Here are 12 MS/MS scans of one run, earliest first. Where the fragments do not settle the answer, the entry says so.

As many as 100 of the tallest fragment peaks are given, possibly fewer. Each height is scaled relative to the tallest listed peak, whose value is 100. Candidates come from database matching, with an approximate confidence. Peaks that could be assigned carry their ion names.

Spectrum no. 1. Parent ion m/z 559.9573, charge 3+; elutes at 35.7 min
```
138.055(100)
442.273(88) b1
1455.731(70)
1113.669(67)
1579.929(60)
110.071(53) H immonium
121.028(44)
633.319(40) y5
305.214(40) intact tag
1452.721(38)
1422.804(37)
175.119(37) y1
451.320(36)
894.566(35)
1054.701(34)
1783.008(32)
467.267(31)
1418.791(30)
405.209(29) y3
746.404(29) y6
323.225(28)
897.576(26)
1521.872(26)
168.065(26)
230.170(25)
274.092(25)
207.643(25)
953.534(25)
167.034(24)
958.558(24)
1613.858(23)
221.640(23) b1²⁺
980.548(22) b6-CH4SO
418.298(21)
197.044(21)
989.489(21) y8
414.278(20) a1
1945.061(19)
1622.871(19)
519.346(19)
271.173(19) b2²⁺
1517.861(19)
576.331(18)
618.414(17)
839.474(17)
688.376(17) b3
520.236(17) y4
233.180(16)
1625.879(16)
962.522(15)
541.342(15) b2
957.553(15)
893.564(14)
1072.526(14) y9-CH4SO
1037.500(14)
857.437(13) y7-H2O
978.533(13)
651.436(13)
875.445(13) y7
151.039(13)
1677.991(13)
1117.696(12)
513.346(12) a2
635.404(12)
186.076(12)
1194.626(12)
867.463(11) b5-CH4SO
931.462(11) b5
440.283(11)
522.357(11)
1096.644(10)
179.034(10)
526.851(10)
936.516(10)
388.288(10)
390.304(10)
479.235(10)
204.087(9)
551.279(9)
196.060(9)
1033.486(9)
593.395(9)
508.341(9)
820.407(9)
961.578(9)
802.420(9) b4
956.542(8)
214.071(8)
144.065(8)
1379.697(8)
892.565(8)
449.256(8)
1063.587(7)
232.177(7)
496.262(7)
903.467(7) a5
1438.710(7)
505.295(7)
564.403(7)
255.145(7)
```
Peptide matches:
1. (tmtpro)-HVM(ox)NELLDTER selected as M+1	99%
Intensity explained: 27%
Protein's organism: Rattus norvegicus

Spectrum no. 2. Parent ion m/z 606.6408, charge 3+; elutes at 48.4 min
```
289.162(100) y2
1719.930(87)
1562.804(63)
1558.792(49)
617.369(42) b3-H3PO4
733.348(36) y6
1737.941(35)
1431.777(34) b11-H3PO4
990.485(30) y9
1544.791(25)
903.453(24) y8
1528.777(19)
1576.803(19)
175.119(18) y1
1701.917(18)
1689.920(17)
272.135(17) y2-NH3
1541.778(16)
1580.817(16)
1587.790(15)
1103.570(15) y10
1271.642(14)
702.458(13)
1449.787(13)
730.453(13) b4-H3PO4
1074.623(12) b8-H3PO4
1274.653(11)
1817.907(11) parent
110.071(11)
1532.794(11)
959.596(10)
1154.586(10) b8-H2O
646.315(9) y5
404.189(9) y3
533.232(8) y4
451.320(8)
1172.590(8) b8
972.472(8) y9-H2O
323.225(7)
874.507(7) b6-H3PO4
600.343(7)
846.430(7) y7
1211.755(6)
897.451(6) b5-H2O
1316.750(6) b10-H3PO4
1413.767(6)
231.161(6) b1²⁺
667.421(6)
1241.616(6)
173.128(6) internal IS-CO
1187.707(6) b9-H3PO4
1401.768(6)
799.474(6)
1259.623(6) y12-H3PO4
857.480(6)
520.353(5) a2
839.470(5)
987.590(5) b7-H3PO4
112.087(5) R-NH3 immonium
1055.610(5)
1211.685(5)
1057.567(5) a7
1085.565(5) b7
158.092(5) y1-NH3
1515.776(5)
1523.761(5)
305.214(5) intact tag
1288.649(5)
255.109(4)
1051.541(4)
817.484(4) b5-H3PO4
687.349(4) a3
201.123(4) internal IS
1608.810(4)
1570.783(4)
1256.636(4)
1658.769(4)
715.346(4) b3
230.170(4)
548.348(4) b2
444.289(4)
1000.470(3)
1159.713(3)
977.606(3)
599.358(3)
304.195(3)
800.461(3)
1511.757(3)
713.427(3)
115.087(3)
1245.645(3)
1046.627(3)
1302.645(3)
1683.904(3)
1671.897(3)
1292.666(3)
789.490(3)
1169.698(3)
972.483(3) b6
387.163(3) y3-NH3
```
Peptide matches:
1. (tmtpro)-RSS(ph)ISGISLEDNR	95%
Intensity explained: 45%
Protein's organism: Rattus norvegicus

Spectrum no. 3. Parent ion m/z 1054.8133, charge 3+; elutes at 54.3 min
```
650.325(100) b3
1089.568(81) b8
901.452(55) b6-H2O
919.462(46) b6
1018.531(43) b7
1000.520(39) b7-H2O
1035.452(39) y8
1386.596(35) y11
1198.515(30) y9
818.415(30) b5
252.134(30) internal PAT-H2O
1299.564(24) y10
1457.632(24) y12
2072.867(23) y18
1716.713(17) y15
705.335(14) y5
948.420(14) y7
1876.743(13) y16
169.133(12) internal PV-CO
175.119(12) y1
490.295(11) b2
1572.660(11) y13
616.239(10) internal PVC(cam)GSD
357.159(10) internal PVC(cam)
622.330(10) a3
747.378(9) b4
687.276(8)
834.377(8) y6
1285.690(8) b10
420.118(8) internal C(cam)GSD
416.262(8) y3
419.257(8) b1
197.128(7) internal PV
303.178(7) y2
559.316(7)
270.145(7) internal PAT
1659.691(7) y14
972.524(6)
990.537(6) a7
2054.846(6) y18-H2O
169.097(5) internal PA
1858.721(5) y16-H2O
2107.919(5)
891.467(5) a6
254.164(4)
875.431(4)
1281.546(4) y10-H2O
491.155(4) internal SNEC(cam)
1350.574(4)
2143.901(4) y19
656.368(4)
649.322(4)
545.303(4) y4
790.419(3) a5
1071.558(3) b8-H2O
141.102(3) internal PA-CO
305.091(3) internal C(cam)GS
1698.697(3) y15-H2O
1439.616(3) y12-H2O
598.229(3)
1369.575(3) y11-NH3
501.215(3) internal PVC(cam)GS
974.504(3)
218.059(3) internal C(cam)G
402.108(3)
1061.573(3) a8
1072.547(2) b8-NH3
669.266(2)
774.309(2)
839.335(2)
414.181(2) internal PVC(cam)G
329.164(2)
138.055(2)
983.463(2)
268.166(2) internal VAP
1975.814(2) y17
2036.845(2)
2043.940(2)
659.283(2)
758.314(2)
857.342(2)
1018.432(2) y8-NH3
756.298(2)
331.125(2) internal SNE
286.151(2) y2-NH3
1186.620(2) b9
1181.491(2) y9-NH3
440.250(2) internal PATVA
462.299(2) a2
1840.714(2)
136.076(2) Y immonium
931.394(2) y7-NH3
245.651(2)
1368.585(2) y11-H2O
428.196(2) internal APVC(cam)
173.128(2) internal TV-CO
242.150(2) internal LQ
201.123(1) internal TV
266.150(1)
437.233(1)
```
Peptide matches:
1. (tmtpro)-NAC(cam)PATVAPVC(cam)GSDASTYSNEC(cam)ELQR selected as M+1	99%
Intensity explained: 92%
Protein's organism: Rattus norvegicus

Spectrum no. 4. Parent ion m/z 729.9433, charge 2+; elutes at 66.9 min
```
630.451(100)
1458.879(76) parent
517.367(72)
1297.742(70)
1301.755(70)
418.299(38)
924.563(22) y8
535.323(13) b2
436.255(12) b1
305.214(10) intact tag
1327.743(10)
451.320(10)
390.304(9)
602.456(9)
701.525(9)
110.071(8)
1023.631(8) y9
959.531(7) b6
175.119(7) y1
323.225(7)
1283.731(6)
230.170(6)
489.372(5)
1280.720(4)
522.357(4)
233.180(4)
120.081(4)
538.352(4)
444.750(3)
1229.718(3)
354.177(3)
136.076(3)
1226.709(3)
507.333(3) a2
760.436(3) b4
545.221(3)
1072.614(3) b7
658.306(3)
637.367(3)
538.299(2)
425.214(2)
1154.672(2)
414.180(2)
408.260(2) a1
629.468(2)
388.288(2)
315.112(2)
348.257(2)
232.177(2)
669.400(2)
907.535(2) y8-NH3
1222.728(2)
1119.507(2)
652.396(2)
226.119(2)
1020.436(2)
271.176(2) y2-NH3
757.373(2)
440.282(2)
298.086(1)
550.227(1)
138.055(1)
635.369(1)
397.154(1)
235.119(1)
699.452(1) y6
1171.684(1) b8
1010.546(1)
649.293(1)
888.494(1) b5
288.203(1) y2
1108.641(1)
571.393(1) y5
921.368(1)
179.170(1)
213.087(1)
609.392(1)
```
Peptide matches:
1. (tmtpro)-MVPQQALVIR	90%
Intensity explained: 25%

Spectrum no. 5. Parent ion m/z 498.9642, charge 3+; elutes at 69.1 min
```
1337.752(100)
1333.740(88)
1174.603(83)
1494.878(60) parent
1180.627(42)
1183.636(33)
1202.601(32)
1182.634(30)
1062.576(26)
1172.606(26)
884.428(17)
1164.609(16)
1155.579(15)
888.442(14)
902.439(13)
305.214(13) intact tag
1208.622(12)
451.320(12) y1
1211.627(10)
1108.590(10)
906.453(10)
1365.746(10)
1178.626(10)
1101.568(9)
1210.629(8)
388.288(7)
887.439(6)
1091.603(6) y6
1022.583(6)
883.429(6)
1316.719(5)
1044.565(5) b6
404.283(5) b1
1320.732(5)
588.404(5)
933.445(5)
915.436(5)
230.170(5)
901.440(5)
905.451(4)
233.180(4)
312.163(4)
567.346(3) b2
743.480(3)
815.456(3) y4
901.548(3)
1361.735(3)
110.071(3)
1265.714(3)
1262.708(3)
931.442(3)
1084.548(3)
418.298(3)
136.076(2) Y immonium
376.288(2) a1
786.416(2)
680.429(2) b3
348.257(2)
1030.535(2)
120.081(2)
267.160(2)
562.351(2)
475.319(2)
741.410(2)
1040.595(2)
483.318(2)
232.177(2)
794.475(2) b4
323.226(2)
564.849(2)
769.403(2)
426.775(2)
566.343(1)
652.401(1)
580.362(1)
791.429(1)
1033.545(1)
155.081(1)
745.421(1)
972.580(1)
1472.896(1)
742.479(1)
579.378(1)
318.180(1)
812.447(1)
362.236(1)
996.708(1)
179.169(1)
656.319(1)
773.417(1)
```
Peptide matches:
1. (tmtpro)-VYINLDK(tmtpro) plus a sodium ion in place of a proton (+21.982 Da), site not determined	40%
2. something unlisted	60%

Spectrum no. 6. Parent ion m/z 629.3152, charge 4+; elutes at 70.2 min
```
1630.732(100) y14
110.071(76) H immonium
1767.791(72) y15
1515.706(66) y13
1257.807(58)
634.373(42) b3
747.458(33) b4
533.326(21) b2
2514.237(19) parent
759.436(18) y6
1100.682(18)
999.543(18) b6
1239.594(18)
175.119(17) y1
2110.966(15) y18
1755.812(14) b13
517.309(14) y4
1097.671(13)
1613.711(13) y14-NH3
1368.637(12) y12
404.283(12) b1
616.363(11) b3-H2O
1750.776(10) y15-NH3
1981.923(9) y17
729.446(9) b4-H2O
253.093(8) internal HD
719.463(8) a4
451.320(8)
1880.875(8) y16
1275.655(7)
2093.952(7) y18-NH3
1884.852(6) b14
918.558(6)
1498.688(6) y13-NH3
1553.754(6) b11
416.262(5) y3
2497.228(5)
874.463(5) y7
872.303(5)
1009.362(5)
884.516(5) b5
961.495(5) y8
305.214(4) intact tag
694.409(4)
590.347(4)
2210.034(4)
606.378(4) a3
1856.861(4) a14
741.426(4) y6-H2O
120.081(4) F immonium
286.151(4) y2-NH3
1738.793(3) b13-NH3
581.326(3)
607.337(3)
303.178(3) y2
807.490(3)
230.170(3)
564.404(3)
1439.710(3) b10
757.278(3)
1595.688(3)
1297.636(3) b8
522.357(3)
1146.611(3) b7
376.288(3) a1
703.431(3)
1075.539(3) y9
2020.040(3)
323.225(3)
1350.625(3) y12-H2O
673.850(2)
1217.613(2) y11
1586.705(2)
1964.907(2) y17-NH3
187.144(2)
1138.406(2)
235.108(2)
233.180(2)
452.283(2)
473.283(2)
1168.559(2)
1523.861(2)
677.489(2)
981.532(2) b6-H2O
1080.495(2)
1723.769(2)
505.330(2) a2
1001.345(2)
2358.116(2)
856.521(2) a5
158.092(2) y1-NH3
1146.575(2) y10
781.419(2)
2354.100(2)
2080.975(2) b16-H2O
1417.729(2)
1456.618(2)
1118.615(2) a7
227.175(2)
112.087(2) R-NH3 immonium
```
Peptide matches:
1. (tmtpro)-VETLHDFEAANSDELTLQR with a sodium ion in place of a proton (+21.982 Da); the site is not settled	90%
Protein's organism: Rattus norvegicus

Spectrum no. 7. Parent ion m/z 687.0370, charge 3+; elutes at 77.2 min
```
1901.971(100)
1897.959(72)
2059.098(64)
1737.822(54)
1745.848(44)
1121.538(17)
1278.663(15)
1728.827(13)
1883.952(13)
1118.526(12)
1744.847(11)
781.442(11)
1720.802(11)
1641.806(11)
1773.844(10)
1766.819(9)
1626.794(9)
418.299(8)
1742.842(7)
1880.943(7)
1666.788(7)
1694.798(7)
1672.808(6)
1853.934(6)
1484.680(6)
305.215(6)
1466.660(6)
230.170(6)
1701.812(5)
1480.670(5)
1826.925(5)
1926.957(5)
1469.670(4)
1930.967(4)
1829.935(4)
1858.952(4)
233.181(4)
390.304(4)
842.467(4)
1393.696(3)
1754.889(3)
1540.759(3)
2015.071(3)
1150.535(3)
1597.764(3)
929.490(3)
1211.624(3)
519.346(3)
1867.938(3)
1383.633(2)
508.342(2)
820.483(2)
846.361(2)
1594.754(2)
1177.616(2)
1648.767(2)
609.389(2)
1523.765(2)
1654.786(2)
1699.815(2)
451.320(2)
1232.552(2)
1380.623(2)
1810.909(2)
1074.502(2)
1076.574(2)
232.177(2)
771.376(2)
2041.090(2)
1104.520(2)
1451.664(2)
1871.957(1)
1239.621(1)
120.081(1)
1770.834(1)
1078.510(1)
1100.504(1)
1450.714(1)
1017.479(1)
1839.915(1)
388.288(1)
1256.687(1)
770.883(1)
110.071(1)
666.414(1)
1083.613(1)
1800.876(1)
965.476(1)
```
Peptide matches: no reliable match

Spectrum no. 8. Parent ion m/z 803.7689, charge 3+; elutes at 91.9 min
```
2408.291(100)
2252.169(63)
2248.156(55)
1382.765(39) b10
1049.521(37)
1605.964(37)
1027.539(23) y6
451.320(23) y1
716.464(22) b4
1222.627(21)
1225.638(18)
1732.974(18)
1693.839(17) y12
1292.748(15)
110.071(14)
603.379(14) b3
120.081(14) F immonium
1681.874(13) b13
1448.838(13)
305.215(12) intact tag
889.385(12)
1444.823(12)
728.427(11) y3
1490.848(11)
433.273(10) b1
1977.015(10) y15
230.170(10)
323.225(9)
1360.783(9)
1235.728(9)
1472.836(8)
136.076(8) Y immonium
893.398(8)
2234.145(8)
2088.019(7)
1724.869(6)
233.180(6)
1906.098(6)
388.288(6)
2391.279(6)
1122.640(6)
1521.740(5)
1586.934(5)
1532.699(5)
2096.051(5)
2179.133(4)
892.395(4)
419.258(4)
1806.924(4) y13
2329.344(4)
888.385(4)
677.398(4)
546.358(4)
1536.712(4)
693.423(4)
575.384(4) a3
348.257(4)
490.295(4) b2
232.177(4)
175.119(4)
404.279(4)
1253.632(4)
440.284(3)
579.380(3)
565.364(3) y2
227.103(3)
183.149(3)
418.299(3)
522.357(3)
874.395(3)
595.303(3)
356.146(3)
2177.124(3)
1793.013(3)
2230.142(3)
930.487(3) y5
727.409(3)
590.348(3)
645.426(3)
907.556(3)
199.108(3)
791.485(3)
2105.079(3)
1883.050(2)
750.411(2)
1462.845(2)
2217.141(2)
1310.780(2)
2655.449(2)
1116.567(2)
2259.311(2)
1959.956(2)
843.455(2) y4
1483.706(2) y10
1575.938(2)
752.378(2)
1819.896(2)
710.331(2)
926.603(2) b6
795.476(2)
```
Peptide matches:
1. (tmtpro)-QGLLPLTFADPSDYNK(tmtpro) with a sodium ion in place of a proton (+21.982 Da); the site is not settled	90%
Protein's organism: Rattus norvegicus

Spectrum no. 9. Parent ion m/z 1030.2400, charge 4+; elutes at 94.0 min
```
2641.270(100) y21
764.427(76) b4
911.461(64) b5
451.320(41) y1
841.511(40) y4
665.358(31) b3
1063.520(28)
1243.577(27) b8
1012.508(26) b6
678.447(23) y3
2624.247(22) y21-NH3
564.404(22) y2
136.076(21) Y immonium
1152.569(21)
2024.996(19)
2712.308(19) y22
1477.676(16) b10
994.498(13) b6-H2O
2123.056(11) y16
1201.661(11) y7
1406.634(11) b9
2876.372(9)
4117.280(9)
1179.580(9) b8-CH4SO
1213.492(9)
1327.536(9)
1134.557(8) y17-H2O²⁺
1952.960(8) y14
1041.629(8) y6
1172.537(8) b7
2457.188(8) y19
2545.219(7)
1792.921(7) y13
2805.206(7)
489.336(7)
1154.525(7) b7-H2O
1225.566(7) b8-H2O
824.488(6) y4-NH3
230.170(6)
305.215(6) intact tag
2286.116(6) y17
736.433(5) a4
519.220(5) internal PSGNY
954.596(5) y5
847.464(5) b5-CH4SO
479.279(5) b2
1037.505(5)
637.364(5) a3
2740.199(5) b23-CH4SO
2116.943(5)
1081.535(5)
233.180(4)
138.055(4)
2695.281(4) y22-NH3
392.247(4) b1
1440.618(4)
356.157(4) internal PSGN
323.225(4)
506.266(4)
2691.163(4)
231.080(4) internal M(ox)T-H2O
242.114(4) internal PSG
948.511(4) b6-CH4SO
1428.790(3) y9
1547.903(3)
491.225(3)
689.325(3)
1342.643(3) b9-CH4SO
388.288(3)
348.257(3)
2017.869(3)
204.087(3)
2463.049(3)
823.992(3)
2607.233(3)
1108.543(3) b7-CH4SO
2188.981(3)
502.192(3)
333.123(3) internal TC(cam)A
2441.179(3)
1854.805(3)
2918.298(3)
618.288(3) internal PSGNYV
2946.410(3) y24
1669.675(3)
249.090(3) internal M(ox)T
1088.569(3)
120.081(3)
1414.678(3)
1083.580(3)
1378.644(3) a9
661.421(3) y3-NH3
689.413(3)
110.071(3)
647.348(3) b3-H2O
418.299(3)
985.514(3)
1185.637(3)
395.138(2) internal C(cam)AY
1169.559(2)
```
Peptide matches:
1. (tmtpro)-SSWVM(ox)TC(cam)AYAPSGNYVAC(cam)GGLDNIC(cam)SIYNLK(tmtpro) with a sodium ion in place of a proton (+21.982 Da) (unlocalised)	90%

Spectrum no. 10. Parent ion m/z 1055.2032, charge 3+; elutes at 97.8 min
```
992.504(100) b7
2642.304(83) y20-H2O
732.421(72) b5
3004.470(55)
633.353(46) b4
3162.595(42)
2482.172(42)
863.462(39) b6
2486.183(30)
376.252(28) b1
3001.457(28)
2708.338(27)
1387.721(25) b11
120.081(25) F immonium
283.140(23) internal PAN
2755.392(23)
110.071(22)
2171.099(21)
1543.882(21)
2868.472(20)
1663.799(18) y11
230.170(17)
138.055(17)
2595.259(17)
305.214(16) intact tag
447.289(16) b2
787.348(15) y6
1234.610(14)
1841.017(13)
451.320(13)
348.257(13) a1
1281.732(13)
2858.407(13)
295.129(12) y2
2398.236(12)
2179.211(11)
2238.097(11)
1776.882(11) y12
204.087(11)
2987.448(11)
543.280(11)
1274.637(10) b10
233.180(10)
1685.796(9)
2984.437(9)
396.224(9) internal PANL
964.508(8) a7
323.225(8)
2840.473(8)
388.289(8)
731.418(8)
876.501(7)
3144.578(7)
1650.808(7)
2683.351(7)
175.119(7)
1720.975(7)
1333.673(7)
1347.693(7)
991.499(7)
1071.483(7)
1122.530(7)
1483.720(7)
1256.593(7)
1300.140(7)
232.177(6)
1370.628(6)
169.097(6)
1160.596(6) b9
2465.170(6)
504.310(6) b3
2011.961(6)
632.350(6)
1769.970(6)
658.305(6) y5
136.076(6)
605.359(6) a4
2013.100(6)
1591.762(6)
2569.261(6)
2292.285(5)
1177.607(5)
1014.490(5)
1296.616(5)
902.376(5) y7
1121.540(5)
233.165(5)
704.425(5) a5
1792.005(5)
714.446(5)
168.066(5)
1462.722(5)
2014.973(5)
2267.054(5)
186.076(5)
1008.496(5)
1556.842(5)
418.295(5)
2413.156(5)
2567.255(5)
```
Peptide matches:
1. (tmtpro)-AAGEVMEPANLLAEEK(tmtpro)DEDLLFE, carrying a sodium ion in place of a proton (+21.982 Da) at an undetermined site	90%
Protein's organism: Rattus norvegicus

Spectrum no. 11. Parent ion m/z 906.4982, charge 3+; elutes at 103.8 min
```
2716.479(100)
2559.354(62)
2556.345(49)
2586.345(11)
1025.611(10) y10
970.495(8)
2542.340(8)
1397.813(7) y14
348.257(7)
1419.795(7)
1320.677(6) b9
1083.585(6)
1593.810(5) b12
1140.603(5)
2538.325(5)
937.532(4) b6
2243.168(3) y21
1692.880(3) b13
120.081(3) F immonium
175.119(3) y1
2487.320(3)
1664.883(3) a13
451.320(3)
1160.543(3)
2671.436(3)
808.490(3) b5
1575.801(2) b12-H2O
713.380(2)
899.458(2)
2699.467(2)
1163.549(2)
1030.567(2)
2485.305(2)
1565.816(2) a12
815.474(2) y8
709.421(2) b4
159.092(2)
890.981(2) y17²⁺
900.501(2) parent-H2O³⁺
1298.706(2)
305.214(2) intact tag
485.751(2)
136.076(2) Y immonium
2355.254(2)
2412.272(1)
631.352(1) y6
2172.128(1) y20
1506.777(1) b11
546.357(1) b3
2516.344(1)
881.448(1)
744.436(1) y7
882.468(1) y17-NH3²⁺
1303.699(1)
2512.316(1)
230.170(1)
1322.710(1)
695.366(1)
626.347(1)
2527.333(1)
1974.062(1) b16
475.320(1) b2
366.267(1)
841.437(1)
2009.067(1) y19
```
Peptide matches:
1. (tmtpro)-GIAYVEFVDVSSVPLAIGLTGQR plus a sodium ion in place of a proton (+21.982 Da), site not determined	90%
Protein's organism: Rattus norvegicus

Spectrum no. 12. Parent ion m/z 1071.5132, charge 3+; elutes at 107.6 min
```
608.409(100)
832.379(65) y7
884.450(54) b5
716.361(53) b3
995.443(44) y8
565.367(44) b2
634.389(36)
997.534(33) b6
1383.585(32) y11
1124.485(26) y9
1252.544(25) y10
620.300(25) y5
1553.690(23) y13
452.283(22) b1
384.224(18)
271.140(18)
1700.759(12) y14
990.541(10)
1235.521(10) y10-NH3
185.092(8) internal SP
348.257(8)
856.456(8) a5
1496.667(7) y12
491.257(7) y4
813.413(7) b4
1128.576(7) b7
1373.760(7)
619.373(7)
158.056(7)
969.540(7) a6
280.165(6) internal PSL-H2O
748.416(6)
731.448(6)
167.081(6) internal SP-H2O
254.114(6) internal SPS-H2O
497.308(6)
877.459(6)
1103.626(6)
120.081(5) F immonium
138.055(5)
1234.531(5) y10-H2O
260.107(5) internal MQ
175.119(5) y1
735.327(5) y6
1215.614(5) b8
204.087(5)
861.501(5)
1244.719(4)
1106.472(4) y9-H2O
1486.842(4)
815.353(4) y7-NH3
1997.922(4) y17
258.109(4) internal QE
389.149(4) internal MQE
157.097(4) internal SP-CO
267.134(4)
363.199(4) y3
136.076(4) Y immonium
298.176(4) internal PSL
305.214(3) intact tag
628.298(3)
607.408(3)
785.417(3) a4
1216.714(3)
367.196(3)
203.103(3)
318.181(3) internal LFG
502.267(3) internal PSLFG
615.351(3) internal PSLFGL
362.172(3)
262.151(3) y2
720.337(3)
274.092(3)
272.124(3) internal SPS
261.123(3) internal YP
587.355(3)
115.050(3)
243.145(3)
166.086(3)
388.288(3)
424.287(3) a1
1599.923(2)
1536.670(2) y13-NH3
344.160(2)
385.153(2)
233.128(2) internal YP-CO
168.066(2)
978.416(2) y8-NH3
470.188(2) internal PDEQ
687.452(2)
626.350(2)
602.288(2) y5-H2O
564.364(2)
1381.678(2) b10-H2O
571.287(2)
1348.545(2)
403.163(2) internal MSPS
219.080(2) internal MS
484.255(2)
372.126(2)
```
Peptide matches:
1. (tmtpro)-FLC(triox)PAIMSPSLFGLMQEYPDEQTSR	90%
Intensity explained: 66%
Protein's organism: Rattus norvegicus

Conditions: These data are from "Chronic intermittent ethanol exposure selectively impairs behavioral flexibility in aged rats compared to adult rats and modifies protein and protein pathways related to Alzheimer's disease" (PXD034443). The sample analysed here came from Rattus norvegicus. The sample: material: hippocampus; time: aged (70 weeks old at start); tmt mix: ethanol gavage and water gavage rats; fraction: 13. The proteins underwent trypsin digestion. The instrument was Q Exactive HF.